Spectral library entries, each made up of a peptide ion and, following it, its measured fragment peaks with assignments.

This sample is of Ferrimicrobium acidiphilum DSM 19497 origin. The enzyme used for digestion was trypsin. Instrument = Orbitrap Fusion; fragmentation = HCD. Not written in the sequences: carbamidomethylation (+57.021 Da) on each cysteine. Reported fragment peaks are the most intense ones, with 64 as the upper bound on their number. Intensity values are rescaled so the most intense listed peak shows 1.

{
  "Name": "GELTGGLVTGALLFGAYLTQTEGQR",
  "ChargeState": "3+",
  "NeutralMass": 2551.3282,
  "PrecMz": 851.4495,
  "peaks": [[168.153,0.043],[171.480,0.045],[173.382,0.117],[173.400,0.515],[175.120,0.049,"y1"],[187.072,0.083,"b2"],[197.486,0.051],[228.135,0.087,"int(GGL)"],[230.323,0.059],[276.133,0.067,"int(FGA)"],[360.198,0.191,"y3"],[401.202,0.135,"b4"],[410.203,0.059,"y7(2+)"],[489.243,0.155,"y4"],[590.292,0.347,"y5"],[592.347,0.058],[614.388,0.094],[628.332,0.113,"b7"],[629.574,0.059],[665.378,0.088],[685.843,0.072,"y12(2+)"],[693.884,0.115],[718.349,0.310,"y6"],[727.408,0.059,"b8"],[801.398,0.059,"y7-18"],[802.388,0.070],[819.399,1.000,"y7"],[932.483,0.534,"y8"],[956.504,0.100,"b11"],[996.532,0.149],[1069.587,0.170,"b12"],[1070.605,0.099],[1095.548,0.363,"y9"],[1104.067,0.079],[1166.588,0.109,"y10"],[1177.569,0.080],[1182.671,0.208,"b13"],[1223.609,0.501,"y11"],[1330.757,0.071],[1353.661,0.068,"y12-17"],[1370.673,0.332,"y12"],[1457.810,0.265,"b16"],[1483.774,0.110,"y13"],[1484.727,0.093]]
}
Posterior probability: 0.99

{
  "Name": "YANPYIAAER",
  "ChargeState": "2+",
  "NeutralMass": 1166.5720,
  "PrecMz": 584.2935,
  "peaks": [[109.647,0.019],[113.611,0.020],[118.806,0.022],[133.769,0.023],[136.067,0.028],[136.075,0.293,"Imm-Y"],[173.395,0.235],[173.646,0.029],[175.119,0.037,"y1"],[200.379,0.034],[207.112,0.165,"a2"],[235.107,0.267,"b2"],[278.410,0.036],[349.150,0.138,"b3"],[375.202,0.061,"y3"],[399.860,0.032],[410.222,0.248,"y7(2+)"],[446.236,0.180,"y4"],[450.215,0.082],[467.245,0.172,"y8(2+)"],[516.362,0.034],[559.319,0.167,"y5"],[611.418,0.038],[722.385,0.176,"y6"],[796.359,0.104],[819.437,1.000,"y7"],[933.479,0.293,"y8"],[951.230,0.034],[1004.513,0.111,"y9"],[1015.482,0.152]]
}
Posterior probability: 0.99

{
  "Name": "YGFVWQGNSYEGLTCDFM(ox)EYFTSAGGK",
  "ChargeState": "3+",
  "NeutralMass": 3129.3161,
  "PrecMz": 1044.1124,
  "peaks": [[156.806,0.036],[173.380,0.087],[173.398,1.000],[176.040,0.040],[200.297,0.041],[212.989,0.045],[224.184,0.044],[261.156,0.100,"y3"],[277.087,0.053,"int(M(ox)E)"],[302.771,0.047],[368.160,0.132,"b3"],[372.050,0.051],[377.115,0.056,"int(TCD)"],[419.228,0.116,"y5"],[439.234,0.053,"a4"],[467.231,0.074,"b4"],[472.468,0.050],[520.274,0.161,"y6"],[653.310,0.076,"b5"],[667.344,0.195,"y7"],[753.367,0.055],[764.797,0.058,"y13(2+)"],[765.323,0.082],[781.379,0.064,"b6"],[815.341,0.071,"y14(2+)"],[830.410,0.128,"y8"],[959.446,0.155,"y9"],[1106.488,0.144,"y10"],[1253.541,0.079,"y11"],[1332.577,0.098,"y23(2+)"],[1368.594,0.142,"y12"],[1388.613,0.074,"b12"],[1389.590,0.101],[1528.616,0.141,"y13"],[1565.592,0.060],[1629.657,0.081,"y14"],[1630.690,0.143]]
}
Posterior probability: 0.99

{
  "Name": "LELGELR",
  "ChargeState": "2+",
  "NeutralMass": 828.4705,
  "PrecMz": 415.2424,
  "peaks": [[102.055,0.034,"Imm-E"],[133.086,0.010],[136.076,0.018],[170.118,0.010],[173.396,0.037],[175.119,0.054,"y1"],[182.081,0.017],[187.072,0.014,"int(GE)"],[197.128,0.030],[215.139,0.489,"a2"],[243.134,0.336,"b2"],[271.177,0.023,"y2-17"],[288.204,0.169,"y2"],[294.180,0.018,"y5(2+)"],[300.156,0.024,"int(ELG)"],[417.248,0.012,"y3"],[457.238,0.014,"y4-17"],[474.268,0.347,"y4"],[516.281,0.011],[569.342,0.011,"y5-18"],[570.324,0.024,"y5-17"],[587.352,1.000,"y5"],[698.383,0.063,"y6-18"],[716.394,0.341,"y6"]]
}
Posterior probability: 0.99

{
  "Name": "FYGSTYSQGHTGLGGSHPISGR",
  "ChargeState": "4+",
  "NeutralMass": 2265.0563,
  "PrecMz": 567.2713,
  "peaks": [[173.128,0.036],[173.388,0.064],[173.407,0.027],[221.092,0.026,"int(YG)"],[228.098,0.038],[253.129,0.023],[265.159,0.051,"y5(2+)"],[283.145,0.630,"a2"],[311.140,0.117,"b2"],[319.174,0.032,"y3"],[333.689,0.025,"y6(2+)"],[368.162,0.040,"b3"],[391.162,0.026],[434.225,0.037,"y9(2+)"],[510.921,0.024],[516.594,0.081,"y16(3+)"],[516.929,0.102,"y16(3+)+i"],[519.278,0.045,"y11(2+)"],[529.311,0.387,"y5"],[563.267,0.025],[565.278,0.036],[569.803,0.076,"y12(2+)"],[570.950,0.115,"y17(3+)"],[571.284,0.142,"y17(3+)+i"],[598.629,0.061],[598.963,0.086],[604.633,0.158,"y18(3+)"],[621.972,0.031],[628.306,0.031],[633.643,0.118,"y19(3+)"],[634.970,0.026],[638.332,0.067,"y13(2+)"],[640.643,0.064],[646.648,0.133],[646.980,0.199],[652.651,0.758,"y20(3+)"],[652.985,1.000,"y20(3+)+i"],[657.837,0.036,"y14-18(2+)"],[666.844,0.174,"y14(2+)"],[694.999,0.032],[700.320,0.046,"b13(2+)"],[700.998,0.036],[701.330,0.081],[705.316,0.026],[705.819,0.028],[707.006,0.155,"y21(3+)"],[707.339,0.228,"y21(3+)+i"],[714.325,0.052],[721.870,0.029,"y15-18(2+)"],[722.364,0.060,"y15-17(2+)"],[730.876,0.061,"y15(2+)"],[731.370,0.078],[765.383,0.039,"y16-18(2+)"],[774.389,0.231,"y16(2+)"],[847.412,0.031,"y17-17(2+)"],[855.920,0.117,"y17(2+)"],[856.421,0.147,"y17(2+)+i"],[867.447,0.055,"y9"],[906.439,0.034,"y18(2+)"],[906.944,0.045,"y18(2+)+i"],[932.448,0.047],[950.467,0.029],[1037.553,0.042,"y11"],[1138.589,0.038,"y12"]]
}
Posterior probability: 0.99